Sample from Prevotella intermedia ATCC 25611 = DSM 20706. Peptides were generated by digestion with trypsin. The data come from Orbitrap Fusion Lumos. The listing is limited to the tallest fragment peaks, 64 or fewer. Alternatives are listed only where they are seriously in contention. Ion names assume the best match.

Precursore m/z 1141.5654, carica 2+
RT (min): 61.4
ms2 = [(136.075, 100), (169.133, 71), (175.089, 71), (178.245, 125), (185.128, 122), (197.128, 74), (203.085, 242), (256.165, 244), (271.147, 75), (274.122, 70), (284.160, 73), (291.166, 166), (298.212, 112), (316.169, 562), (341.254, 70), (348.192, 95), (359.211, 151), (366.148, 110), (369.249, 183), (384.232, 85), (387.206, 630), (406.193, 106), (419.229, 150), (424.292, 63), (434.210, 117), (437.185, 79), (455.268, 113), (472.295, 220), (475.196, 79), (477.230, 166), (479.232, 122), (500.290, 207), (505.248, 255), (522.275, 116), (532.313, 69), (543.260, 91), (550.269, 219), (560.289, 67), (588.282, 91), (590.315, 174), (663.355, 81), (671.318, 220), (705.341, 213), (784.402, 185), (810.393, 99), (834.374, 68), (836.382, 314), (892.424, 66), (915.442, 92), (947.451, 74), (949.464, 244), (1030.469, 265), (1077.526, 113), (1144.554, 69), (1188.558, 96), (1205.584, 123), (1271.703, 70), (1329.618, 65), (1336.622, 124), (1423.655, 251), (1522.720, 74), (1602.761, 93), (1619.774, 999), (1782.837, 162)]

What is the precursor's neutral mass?
Multiplying (m/z − 1.00728) by 2 gives a neutral mass of 2281.116 Da.

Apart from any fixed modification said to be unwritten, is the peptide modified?
No.

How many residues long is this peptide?
Length: 21 residues.

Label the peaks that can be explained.
136.075 → imm Y
169.133 → int. PV-CO
175.089 → a2
185.128 → int. AL
197.128 → int. PV
203.085 → b2
256.165 → int. ALA
284.160 → int. PVS
291.166 → y3
298.212 → int. LAL
316.169 → b3
348.192 → int. ALY
359.211 → a4
369.249 → int. ALAL
387.206 → b4
406.193 → y4
472.295 → a5
475.196 → int. SMQQ
477.230 → y5
500.290 → b5
543.260 → int. PVSMQ
590.315 → y6
663.355 → b6
671.318 → int. PVSMQQ
705.341 → y7
810.393 → y15²⁺
836.382 → y8
949.464 → y9
1336.622 → y12
1423.655 → y13
1522.720 → y14
1602.761 → y15-NH3
1619.774 → y15
1782.837 → y16

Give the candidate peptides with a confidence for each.
MALALYPVSMQQIMDIADSGK, almost certain